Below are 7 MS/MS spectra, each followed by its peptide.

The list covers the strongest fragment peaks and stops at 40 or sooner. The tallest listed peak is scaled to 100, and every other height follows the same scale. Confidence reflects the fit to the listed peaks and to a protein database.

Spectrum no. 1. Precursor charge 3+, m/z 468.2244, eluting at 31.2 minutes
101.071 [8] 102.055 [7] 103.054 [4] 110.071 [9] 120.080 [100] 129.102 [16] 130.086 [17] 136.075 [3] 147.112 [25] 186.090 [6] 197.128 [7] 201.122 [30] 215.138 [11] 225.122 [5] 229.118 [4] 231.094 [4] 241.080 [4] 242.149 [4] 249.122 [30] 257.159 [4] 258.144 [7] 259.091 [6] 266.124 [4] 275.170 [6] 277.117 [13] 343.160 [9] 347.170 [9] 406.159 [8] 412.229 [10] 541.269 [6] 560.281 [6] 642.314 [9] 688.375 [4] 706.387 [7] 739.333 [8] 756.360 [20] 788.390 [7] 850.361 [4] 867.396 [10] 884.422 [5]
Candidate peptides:
  FEELQNTEHQK (99%)
Molecular formula: C60H91N17O22
Matched intensity: 74%
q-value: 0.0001
Peaks accounted for: [(120.080, "F immonium"), (249.122, "a2"), (147.112, "y1"), (756.360, "y6"), (130.086, "y1-NH3"), (129.102, "y1-H2O"), (277.117, "b2"), (867.396, "y7-NH3"), (412.229, "y3"), (642.314, "y5"), (110.071, "H immonium"), (739.333, "y6-NH3"), (101.071, "Q immonium"), (406.159, "b3"), (102.055, "E immonium"), (258.144, "y2-NH3"), (259.091, "int EE"), (275.170, "y2"), (541.269, "y4"), (884.422, "y7"), (266.124, "int HQ"), (241.080, "int EE-H2O"), (242.149, "int LQ"), (257.159, "y2-H2O")]

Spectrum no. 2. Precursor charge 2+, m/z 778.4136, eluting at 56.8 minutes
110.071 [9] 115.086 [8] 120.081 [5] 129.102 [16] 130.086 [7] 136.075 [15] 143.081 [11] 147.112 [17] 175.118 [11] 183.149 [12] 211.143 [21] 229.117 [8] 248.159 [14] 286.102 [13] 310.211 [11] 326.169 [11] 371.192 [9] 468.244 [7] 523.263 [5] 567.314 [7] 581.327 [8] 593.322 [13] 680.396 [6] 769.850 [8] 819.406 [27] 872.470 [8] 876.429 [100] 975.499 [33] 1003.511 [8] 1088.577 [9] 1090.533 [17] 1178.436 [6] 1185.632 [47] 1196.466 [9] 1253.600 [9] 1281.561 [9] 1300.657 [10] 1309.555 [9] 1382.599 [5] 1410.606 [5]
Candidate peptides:
  AAIDPLVGPQAYQGR (99%)
Molecular formula: C69H110N20O21
Matched intensity: 68%
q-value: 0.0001
Peaks accounted for: [(876.429, "y8"), (1185.632, "y11"), (975.499, "y9"), (819.406, "y7"), (211.143, "int PL"), (136.075, "Y immonium"), (593.322, "y11^2+"), (183.149, "int PL-CO"), (326.169, "int IDP"), (175.118, "y1"), (143.081, "b2"), (310.211, "int PLV"), (1300.657, "y12"), (371.192, "b4"), (1088.577, "y10"), (229.117, "int ID"), (115.086, "a2"), (581.327, "b6"), (468.244, "b5"), (680.396, "b7"), (523.263, "y4")]

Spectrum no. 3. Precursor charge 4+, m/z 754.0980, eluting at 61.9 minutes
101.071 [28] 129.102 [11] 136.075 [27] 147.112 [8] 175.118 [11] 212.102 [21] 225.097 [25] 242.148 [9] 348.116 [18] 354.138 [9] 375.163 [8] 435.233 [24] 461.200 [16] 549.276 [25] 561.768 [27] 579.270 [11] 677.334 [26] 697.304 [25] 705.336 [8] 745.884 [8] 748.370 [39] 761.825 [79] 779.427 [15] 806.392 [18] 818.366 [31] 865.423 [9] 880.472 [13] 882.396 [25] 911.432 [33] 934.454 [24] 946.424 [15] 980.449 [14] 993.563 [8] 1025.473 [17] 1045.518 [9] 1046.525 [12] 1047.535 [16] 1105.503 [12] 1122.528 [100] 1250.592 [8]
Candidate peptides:
  SHENQLRDPNSDELQQPNYAQNPYR (99%)
Molecular formula: C126H189N41O46
Matched intensity: 77%
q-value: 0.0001
Peaks accounted for: [(1122.528, "y9"), (761.825, "b13^2+"), (748.370, "y6"), (911.432, "y7"), (818.366, "b14^2+"), (101.071, "Q immonium"), (561.768, "y9^2+"), (136.075, "Y immonium"), (677.334, "y5"), (225.097, "b2"), (697.304, "b12^2+"), (882.396, "b15^2+"), (549.276, "y4"), (435.233, "y3"), (212.102, "int PN"), (1025.473, "y8"), (946.424, "b16^2+"), (980.449, "b8"), (1105.503, "y9-NH3"), (175.118, "y1"), (242.148, "int QL"), (865.423, "b7"), (354.138, "b3"), (375.163, "int PNY"), (1250.592, "y10")]

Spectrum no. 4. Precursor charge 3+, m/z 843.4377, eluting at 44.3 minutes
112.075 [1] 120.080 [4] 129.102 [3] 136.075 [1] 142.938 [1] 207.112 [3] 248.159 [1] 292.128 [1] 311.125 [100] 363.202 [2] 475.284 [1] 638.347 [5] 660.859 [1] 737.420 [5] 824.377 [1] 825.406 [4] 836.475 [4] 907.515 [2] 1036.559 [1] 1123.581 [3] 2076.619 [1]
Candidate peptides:
  SFGVAATLVTTEEVSEAVVYNLTK (90%)
Molecular formula: C113H182N26O39
Matched intensity: 24%
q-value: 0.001
Peaks accounted for: [(737.420, "y6"), (638.347, "y5"), (120.080, "F immonium"), (836.475, "y7"), (1123.581, "y10"), (129.102, "y1-H2O"), (207.112, "a2"), (907.515, "y8"), (292.128, "b3"), (475.284, "y4"), (136.075, "Y immonium"), (248.159, "y2"), (1036.559, "y9")]

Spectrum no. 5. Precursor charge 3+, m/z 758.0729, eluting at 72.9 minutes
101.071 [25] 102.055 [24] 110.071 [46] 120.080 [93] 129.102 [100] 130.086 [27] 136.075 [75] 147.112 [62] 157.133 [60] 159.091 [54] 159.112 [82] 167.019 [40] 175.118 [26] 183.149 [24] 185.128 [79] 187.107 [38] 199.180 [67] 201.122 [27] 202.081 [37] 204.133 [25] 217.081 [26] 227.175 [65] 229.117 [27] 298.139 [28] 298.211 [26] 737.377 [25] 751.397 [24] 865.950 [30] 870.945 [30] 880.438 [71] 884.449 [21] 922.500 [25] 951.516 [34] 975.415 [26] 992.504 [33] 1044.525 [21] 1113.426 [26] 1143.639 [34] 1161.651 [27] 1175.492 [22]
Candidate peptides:
  LALYAPHATVNQIENYEVVK (90%)
Molecular formula: C104H162N26O31
Matched intensity: 40%
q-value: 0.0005
Peaks accounted for: [(129.102, "y1-H2O"), (185.128, "b2"), (136.075, "Y immonium"), (880.438, "y7"), (147.112, "y1"), (157.133, "a2"), (110.071, "H immonium"), (870.945, "y15^2+"), (130.086, "y1-NH3"), (298.211, "b3"), (101.071, "Q immonium"), (751.397, "y6"), (102.055, "E immonium")]

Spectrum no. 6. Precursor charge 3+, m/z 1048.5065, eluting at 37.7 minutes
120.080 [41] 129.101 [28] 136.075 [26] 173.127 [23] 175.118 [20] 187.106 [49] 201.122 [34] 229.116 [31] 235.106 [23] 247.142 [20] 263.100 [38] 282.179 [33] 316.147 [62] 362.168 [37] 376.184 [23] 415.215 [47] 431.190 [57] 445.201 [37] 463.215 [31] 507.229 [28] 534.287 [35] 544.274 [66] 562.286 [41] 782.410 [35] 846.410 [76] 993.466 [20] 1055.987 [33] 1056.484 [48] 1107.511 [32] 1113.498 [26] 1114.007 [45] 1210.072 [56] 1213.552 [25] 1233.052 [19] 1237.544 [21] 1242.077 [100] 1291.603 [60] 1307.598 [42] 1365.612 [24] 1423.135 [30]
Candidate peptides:
  VSIDFVGSIDGVEFEGGKAENFPLEM(+15.99)GAGR (90%)
Molecular formula: C138H211N35O47S
Matched intensity: 85%
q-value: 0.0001
Peaks accounted for: [(1242.077, "y24^2+"), (846.410, "y8"), (544.274, "b5-H2O"), (316.147, "int SID"), (1291.603, "y25^2+"), (1210.072, "y24-CH4SO^2+"), (187.106, "b2"), (1056.484, "y20^2+ M+1"), (415.215, "b4"), (1114.007, "y21^2+ M+1"), (1307.598, "y12"), (562.286, "b5"), (120.080, "F immonium"), (263.100, "int DF"), (362.168, "int DFV"), (782.410, "y8-CH4SO"), (534.287, "a5"), (201.122, "int SI"), (1055.987, "y20^2+"), (282.179, "b3-H2O"), (1107.511, "y10"), (463.215, "int SIDF"), (229.116, "int ID"), (507.229, "y5"), (1113.498, "y21^2+"), (1213.552, "y23^2+"), (376.184, "int IDF"), (235.106, "int DF-CO"), (173.127, "int SI-CO"), (175.118, "y1"), (247.142, "int FV"), (993.466, "y9"), (1233.052, "y24-H2O^2+")]

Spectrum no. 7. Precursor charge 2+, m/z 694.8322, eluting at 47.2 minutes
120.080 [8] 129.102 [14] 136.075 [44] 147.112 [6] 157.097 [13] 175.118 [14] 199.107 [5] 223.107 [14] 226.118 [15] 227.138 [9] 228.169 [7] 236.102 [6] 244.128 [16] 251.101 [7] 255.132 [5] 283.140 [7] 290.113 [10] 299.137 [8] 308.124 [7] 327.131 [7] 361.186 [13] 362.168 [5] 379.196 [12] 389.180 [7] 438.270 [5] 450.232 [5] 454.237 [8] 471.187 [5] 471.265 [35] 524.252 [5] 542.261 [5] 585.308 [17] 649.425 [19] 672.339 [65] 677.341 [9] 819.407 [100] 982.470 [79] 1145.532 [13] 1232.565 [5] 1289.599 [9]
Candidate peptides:
  VGSYYFSNPQAR (99%)
Molecular formula: C63H89N17O19
Matched intensity: 79%
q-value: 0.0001
Peaks accounted for: [(819.407, "y7"), (982.470, "y8"), (672.339, "y6"), (136.075, "Y immonium"), (471.265, "y4"), (585.308, "y5"), (244.128, "b3"), (226.118, "b3-H2O"), (129.102, "a2"), (223.107, "int SY-CO"), (175.118, "y1"), (157.097, "b2"), (1145.532, "y9"), (290.113, "int GSY-H2O"), (299.137, "int YY-CO"), (120.080, "F immonium"), (454.237, "y4-NH3"), (389.180, "b4-H2O"), (327.131, "int YY"), (251.101, "int SY"), (308.124, "int GSY"), (1232.565, "y10"), (471.187, "int GSYY")]

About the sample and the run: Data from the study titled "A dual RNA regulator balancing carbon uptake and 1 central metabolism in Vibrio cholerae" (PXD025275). Derived from Vibrio cholerae O1 biovar El Tor str. N16961. Conditions of this sample: material: cell lysate immunoprecipitate; genotype: wild type with SPA-tagged vcdP over-expression plasmid; treatment: anti-FLAG pull-down; medium: LB; time: mid-log phase. Proteolytic enzyme: trypsin. Peptides were fragmented with HCD and the spectra were recorded on Q Exactive Plus.